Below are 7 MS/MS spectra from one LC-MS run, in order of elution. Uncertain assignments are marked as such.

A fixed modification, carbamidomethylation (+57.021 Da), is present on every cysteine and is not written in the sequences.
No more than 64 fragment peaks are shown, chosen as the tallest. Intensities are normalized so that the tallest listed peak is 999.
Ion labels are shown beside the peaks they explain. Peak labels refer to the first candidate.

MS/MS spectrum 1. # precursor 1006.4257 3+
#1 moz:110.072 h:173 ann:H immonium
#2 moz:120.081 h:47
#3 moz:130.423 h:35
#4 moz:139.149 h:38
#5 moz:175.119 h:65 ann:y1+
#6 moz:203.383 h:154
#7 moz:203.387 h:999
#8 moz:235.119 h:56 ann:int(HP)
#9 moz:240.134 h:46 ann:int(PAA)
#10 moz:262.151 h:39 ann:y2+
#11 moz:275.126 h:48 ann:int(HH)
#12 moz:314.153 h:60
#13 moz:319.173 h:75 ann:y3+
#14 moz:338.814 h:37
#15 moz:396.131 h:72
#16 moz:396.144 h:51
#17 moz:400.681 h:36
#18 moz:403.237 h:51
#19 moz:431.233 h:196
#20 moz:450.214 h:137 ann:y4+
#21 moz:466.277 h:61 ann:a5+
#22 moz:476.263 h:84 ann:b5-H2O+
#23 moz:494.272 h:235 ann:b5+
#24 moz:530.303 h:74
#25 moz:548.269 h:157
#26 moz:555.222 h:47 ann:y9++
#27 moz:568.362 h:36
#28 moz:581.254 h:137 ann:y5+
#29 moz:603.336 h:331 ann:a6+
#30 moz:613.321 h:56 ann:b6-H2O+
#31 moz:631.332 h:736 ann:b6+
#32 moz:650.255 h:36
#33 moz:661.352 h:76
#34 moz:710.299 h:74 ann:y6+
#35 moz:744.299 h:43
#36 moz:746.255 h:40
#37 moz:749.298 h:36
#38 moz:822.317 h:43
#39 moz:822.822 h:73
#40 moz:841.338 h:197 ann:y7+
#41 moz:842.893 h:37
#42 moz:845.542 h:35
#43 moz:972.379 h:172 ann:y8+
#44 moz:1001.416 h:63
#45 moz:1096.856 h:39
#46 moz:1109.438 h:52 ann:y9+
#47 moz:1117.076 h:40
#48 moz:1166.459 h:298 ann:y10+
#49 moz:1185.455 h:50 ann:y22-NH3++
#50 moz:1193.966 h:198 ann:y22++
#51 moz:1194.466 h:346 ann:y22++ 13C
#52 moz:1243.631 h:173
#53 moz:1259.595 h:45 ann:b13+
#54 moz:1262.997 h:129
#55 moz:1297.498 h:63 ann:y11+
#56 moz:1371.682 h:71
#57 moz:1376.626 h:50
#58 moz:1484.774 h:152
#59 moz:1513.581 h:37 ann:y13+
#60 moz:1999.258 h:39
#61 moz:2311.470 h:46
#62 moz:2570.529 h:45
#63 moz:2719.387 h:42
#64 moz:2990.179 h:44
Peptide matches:
1. AALTHHPAAMSNGNMN[Deamidated]TMGHMMEMMGSR | 0.50
2. AALTHHPAAMSNGN[Deamidated]MNTMGHMMEMMGSR | 0.30
3. AALTHHPAAMSN[Deamidated]GNMNTMGHMMEMMGSR | 0.15
From protein: Cyclic AMP-responsive element-binding protein 5 (CREB5, Q02930); Organism: Homo sapiens; Neutral mass: 3016.255 Da

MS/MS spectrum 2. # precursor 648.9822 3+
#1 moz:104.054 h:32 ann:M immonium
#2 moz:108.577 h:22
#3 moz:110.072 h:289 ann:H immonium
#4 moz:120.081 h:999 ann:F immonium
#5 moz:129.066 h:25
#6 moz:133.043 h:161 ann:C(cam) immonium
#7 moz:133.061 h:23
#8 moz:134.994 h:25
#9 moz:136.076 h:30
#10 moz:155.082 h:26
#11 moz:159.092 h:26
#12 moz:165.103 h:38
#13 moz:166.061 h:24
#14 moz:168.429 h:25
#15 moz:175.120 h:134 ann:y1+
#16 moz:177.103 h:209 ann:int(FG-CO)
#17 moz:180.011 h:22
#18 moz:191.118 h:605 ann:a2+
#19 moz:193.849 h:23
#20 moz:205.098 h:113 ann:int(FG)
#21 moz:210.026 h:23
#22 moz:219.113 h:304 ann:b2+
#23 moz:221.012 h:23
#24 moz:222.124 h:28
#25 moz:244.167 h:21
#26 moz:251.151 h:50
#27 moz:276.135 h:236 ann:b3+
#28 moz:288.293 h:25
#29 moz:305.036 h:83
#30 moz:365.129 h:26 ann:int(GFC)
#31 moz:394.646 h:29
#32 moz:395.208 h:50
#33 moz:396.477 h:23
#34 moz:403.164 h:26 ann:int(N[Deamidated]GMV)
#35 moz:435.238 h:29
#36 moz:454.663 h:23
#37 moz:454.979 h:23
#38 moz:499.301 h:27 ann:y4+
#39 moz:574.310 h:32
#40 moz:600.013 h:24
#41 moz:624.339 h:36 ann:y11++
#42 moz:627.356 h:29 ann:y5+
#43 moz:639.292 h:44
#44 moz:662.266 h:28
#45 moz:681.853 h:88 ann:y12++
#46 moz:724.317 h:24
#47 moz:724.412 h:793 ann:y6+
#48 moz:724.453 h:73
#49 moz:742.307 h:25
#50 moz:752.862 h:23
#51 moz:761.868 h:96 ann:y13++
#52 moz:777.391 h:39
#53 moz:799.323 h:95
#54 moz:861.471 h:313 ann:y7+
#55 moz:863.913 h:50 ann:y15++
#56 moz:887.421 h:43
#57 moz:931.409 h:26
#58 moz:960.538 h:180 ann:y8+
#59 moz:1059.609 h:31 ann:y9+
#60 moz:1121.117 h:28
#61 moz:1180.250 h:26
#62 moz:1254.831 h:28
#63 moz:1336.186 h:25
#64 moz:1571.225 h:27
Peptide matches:
1. AFGFCN[Deamidated]GMVVHPQNPLR | 0.99
Monoisotopic mass: 1943.9135 Da; Error: +5.8 ppm; From protein: Transcriptional activator GLI3 (GLI3, P10071); Organism: Homo sapiens; Neutral mass: 1943.925 Da

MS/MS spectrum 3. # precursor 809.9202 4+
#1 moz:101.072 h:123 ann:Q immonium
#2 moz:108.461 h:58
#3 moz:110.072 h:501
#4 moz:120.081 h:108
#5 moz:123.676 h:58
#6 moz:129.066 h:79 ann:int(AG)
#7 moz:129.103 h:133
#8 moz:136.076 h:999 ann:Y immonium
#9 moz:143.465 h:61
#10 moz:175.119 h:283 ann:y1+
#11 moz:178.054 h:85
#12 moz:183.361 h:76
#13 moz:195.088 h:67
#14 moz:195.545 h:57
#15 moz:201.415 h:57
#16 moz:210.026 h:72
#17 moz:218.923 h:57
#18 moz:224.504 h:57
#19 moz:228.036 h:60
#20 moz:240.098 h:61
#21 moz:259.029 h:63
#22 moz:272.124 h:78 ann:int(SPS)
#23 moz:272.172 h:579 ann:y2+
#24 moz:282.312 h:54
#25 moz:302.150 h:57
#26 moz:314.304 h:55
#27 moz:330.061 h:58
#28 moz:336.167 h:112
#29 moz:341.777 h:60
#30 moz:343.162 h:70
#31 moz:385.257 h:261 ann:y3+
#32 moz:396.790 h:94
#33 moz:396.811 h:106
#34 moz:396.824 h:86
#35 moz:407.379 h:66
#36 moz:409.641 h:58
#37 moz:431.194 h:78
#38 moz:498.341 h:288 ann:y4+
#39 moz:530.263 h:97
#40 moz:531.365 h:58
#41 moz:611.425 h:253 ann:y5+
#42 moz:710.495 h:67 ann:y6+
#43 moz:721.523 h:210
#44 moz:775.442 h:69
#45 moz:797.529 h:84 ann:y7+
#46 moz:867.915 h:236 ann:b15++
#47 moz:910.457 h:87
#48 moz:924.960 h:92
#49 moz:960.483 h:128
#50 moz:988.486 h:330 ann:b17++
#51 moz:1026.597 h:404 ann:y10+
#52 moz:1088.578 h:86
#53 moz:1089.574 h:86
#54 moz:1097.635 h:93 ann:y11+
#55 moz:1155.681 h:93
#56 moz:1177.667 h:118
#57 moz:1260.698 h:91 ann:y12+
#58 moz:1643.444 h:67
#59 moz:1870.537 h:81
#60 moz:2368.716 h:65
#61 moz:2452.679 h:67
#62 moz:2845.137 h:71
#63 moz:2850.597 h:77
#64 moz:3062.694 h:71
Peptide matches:
1. LRDENGRPYSPSQYALQYAGDGSVLLIPR at M+1 | 0.90
Monoisotopic mass: 3234.6422 Da; From protein: Endoplasmic reticulum membrane sensor NFE2L1 (NFE2L1, Q14494); Organism: Homo sapiens; Neutral mass: 3235.652 Da (M+1 peak)

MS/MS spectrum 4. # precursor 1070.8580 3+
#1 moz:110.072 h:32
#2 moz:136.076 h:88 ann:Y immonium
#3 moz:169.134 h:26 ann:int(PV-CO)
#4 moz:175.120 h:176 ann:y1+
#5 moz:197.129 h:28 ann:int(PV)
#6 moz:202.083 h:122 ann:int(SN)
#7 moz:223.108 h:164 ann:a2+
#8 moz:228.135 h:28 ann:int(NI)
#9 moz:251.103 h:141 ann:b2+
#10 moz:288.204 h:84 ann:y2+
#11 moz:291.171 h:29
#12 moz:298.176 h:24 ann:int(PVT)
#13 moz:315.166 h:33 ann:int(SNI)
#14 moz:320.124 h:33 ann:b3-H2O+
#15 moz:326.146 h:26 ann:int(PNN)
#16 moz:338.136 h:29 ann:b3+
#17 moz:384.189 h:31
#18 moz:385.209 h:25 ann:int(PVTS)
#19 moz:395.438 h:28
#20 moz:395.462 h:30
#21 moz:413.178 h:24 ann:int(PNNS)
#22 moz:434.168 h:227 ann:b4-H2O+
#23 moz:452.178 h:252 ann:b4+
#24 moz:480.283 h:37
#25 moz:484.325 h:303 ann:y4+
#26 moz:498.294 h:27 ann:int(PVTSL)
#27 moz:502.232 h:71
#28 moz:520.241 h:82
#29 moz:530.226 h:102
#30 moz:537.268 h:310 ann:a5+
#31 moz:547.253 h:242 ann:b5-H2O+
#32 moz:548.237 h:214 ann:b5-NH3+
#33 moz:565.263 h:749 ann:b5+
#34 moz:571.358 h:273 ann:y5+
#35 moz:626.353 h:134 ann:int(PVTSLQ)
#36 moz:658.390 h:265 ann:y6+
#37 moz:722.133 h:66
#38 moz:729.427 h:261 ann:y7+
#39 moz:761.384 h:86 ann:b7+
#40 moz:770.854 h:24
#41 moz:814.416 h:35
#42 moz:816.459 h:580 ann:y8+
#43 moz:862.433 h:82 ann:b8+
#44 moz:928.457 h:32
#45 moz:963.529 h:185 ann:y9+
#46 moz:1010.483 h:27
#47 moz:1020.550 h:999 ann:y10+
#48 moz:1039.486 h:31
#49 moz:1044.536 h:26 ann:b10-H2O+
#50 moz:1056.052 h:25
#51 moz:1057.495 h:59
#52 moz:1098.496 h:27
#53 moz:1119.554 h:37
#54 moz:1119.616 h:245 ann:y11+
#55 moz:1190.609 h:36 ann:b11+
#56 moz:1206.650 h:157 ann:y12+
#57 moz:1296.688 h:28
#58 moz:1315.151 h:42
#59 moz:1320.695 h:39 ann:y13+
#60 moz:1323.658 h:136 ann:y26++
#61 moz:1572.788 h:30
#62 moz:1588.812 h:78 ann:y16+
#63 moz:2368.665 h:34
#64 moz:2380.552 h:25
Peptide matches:
1. SYSNIPVTSLQGMN[Deamidated]EGPNNSVGFSASSPVLR | 0.45
2. SYSNIPVTSLQGMNEGPNNSVGFSASSPVLR at M+1 | 0.40
3. SYSNIPVTSLQ[Deamidated]GMNEGPNNSVGFSASSPVLR | 0.15
From protein: Nuclear receptor coactivator 1 (NCOA1, Q15788); Organism: Homo sapiens; Neutral mass: 3209.552 Da

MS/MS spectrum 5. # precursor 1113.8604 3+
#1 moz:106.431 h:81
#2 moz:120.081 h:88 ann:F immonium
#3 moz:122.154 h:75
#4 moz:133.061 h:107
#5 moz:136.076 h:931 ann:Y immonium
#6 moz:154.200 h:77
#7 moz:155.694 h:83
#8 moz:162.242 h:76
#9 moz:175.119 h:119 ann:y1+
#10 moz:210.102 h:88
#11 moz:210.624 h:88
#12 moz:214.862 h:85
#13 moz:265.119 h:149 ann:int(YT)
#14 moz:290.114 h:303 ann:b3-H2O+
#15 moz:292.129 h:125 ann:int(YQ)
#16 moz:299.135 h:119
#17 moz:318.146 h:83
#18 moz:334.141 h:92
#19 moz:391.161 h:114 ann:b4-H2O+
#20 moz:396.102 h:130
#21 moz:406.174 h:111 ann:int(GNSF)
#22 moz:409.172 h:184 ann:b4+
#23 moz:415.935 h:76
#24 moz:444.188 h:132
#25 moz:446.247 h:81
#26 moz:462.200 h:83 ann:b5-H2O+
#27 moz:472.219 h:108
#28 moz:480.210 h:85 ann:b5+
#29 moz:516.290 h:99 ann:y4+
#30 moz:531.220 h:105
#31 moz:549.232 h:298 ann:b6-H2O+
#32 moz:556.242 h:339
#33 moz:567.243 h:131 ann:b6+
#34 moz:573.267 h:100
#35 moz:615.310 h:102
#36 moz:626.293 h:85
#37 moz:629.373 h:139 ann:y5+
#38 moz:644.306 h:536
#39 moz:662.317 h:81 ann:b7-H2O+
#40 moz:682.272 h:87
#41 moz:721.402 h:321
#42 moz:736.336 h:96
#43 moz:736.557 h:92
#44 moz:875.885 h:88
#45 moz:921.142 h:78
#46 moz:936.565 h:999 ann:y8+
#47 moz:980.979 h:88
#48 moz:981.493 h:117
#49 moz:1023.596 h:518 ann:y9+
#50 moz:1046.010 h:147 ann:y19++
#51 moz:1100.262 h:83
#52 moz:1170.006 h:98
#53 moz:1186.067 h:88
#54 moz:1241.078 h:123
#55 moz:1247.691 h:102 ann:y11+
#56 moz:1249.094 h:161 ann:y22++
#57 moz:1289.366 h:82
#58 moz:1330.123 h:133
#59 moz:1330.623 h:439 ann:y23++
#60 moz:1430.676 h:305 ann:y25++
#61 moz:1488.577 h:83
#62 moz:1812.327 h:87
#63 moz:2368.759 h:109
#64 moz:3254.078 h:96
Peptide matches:
1. GSYTASIYQN[Deamidated]YMGNSFSGYSHSPPLLQVNR | 0.35
2. GSYTASIYQ[Deamidated]NYMGNSFSGYSHSPPLLQVNR | 0.30
3. GSYTASIYQNYMGN[Deamidated]SFSGYSHSPPLLQVNR | 0.25
From protein: Nuclear factor interleukin-3-regulated protein (NFIL3, Q16649); Organism: Homo sapiens; Neutral mass: 3338.559 Da

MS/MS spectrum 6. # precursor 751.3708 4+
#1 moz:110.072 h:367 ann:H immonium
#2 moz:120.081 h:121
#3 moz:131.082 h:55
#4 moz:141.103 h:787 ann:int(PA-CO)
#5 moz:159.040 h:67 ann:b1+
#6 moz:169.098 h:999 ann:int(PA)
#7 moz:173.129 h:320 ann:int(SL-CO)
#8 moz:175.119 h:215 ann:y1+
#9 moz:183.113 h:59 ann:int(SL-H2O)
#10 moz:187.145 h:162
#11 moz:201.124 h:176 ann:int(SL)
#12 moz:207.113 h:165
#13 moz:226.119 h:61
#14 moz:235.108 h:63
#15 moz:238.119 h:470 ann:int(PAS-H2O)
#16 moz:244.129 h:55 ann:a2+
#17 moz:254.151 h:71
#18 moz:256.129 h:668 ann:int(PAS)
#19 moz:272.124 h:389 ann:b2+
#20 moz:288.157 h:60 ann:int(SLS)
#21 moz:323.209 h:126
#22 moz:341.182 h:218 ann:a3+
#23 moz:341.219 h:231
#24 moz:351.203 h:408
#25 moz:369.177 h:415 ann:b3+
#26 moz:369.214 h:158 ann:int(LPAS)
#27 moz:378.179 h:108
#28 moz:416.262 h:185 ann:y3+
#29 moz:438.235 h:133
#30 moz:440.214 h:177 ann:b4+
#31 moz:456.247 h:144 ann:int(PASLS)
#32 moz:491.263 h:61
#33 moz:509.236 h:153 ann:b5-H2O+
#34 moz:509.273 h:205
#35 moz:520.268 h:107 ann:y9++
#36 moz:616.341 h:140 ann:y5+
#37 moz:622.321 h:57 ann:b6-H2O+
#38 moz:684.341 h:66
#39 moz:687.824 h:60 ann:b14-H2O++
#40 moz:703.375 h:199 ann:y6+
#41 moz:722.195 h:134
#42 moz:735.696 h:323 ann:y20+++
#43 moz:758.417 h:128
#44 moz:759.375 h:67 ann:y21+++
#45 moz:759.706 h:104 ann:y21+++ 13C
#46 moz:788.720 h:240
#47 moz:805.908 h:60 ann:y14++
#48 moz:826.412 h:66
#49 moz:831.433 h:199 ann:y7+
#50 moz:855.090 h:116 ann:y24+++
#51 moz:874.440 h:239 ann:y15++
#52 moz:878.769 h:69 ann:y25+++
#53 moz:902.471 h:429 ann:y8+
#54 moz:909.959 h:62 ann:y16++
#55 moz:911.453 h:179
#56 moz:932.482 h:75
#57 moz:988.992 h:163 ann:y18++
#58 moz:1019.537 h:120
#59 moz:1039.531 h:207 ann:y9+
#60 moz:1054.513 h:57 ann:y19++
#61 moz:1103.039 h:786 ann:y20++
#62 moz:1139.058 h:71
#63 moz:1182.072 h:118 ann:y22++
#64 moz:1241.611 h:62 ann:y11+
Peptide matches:
1. [Carbamyl]-DLPASLSAPMSAAHQLQAMHAQSAELQR | 0.99
Monoisotopic mass: 3001.4498 Da; Error: +1.4 ppm; From protein: Atrophin-1 (ATN1, P54259); Organism: Homo sapiens; Neutral mass: 3001.454 Da

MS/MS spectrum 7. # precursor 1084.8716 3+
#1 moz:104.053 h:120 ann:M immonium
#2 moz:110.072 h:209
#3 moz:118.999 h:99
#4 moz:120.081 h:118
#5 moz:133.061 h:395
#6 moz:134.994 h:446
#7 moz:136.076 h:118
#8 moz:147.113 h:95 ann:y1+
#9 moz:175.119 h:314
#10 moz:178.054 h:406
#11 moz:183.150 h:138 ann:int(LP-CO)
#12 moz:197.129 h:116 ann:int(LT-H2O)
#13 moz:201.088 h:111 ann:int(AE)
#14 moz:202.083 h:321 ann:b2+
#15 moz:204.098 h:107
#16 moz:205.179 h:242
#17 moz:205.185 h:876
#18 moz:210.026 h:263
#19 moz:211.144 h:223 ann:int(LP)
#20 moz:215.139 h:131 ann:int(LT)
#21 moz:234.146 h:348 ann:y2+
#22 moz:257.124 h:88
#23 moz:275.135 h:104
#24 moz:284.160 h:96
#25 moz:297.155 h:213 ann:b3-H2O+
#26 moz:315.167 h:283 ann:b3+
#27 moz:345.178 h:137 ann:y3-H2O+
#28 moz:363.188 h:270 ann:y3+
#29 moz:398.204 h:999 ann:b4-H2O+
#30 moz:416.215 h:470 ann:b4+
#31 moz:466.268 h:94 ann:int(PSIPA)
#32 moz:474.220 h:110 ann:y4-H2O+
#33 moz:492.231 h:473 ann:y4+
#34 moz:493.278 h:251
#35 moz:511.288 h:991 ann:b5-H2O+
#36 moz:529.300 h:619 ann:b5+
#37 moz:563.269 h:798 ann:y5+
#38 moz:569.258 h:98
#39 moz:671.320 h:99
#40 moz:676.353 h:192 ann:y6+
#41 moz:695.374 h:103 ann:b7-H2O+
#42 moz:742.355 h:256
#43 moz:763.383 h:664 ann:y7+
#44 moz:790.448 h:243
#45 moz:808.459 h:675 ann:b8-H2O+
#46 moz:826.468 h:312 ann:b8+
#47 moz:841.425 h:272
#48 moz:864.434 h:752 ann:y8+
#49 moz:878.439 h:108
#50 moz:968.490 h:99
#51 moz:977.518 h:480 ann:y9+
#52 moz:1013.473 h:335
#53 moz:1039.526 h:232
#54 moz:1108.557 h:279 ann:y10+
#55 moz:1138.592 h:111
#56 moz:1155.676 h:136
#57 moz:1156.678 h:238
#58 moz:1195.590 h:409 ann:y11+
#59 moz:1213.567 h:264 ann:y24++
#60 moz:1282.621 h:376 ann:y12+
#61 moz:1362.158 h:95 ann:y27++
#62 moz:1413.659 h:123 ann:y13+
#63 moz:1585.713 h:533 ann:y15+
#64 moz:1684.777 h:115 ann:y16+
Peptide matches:
1. NSLTLPSIPAGISNMAVGDMSSMLTSLAEESK at M+1 | 0.90
Monoisotopic mass: 3250.5771 Da; From protein: Zinc finger protein GLI2 (GLI2, P10070); Organism: Homo sapiens; Neutral mass: 3251.593 Da (M+1 peak)

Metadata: Sample: Homo sapiens. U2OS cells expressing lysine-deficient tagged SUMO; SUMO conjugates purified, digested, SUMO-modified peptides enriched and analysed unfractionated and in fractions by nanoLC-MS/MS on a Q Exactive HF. Recorded for this sample: strain: U2OS; material: cells; method: Q Exactive HF; fraction: F3. Cleavage enzyme: trypsin. The technique used to fragment the peptides was HCD.